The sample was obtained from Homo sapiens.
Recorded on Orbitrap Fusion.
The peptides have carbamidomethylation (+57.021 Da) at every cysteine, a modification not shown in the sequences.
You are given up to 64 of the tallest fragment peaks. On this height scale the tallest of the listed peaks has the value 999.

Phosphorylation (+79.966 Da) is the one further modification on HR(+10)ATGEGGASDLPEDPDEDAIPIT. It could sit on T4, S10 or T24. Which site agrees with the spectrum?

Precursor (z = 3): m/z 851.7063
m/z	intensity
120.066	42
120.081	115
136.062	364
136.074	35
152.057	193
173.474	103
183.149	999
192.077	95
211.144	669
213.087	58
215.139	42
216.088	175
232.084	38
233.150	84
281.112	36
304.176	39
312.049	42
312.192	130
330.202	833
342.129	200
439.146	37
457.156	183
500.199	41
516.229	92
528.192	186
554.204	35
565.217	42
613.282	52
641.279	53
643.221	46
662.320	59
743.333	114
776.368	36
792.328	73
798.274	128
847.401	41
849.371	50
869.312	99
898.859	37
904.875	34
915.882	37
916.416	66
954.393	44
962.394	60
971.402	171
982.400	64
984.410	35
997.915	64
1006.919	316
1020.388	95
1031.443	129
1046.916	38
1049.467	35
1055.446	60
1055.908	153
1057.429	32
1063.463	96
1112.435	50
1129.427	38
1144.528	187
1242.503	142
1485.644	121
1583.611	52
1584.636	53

Fits S10, not T4: b6 at 662.320, b8 at 776.368 and b9 at 847.401. Supporting ion data: y3 at 330.202, b20(2+) at 1055.908 and b12 at 1242.503. Fit: S10, not T24. The modification is assigned to S10: HR(+10)ATGEGGAS(ph)DLPEDPDEDAIPIT.

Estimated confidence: near certain
Peak identities: {"120.066": "y1", "183.149": "LP-28 internal", "211.144": "LP internal", "213.087": "DP internal", "215.139": "y2-18", "233.150": "y2", "304.176": "b2", "312.192": "y3-18", "330.202": "y3", "342.129": "PED internal", "457.156": "EDPD internal", "516.229": "b11-98(2+)", "528.192": "PDEDA internal", "554.204": "PEDPD internal", "565.217": "b11(2+)", "641.279": "PDEDAI internal", "662.320": "b6", "743.333": "b15-98(2+)", "776.368": "b8", "792.328": "b15(2+)", "847.401": "b9", "849.371": "b17-98(2+)", "916.416": "b10-98", "971.402": "b19-98(2+)", "1006.919": "b20-98(2+)", "1020.388": "b19(2+)", "1031.443": "b11-98", "1046.916": "b20-18(2+)", "1055.908": "b20(2+)", "1063.463": "b21-98(2+)", "1112.435": "b21(2+)", "1129.427": "b11", "1144.528": "b12-98", "1242.503": "b12", "1485.644": "b15-98", "1583.611": "b15", "1584.636": "b15+i"}